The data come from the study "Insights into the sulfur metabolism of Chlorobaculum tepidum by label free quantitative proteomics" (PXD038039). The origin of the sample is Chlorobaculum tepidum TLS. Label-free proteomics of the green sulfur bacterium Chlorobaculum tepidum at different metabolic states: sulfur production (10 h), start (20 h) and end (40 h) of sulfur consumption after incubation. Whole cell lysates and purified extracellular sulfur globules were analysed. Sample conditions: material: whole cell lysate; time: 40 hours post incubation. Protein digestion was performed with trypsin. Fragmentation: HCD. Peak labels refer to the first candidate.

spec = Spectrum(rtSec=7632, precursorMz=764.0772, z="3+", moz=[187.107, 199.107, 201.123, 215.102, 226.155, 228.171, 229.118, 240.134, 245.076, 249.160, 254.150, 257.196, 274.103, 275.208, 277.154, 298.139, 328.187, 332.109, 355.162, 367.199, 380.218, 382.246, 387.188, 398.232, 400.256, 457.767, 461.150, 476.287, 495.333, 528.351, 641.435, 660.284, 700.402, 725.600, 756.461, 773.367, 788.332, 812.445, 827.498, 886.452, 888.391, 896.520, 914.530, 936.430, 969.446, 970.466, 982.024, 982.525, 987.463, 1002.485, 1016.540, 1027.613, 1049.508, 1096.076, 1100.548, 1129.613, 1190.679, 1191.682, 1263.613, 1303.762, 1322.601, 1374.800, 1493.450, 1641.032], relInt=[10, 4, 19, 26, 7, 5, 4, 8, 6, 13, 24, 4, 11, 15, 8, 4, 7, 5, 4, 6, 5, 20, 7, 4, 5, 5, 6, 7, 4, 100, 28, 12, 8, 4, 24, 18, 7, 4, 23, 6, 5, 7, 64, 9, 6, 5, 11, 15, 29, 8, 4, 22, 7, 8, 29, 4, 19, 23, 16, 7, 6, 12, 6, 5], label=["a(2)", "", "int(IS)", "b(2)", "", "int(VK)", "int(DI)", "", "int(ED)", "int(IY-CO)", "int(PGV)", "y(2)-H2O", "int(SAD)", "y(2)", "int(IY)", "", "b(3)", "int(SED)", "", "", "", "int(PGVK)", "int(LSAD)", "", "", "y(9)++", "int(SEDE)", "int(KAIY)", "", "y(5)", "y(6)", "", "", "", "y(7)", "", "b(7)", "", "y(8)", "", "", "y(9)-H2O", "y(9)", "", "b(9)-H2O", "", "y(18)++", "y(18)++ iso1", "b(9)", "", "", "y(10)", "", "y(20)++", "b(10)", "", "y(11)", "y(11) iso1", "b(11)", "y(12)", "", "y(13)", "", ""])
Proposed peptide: VDISEDEKAIYLSADIPGVKK [high, 99%]
Mods: none
Chemical formula: C102H168N24O35
Theoretical neutral mass: 2289.2104 Da
Mass error: -0.3 ppm
Explained intensity: 80%
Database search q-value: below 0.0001
Source protein: Heat shock protein, Hsp20 family (CT1970, Q8KB28)
Position in protein: 39-59
Taxon: Chlorobaculum tepidum
Precursor neutral mass: 2289.210 Da